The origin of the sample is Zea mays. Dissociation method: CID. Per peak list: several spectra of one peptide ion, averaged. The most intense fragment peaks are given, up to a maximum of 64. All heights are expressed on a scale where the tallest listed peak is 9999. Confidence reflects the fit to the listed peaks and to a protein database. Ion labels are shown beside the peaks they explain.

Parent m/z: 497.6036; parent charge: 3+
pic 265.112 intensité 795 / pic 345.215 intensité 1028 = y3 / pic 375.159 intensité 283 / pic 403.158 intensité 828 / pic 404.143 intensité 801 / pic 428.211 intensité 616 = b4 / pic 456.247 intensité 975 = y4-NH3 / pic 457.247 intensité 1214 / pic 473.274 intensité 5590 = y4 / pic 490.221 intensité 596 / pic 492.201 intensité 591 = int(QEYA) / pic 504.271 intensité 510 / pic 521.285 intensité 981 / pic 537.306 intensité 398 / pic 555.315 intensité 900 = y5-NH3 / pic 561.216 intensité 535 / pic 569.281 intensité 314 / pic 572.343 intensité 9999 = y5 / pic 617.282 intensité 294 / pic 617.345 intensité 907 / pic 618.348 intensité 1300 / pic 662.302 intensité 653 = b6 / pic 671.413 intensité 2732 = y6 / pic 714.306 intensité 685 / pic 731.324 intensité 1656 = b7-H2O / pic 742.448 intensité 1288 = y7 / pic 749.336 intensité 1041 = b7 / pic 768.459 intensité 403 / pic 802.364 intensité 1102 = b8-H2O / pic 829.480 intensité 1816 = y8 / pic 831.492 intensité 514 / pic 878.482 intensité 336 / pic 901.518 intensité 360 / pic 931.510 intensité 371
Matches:
  GIQEYASAVVQAVR (prob. 0.99)
Modified residues: none
Molecular formula: C65H107N19O21
Bonds covered: 7 of 13
Order not fixed by the main ion series: G1-E4, Y5-A6, A12-R14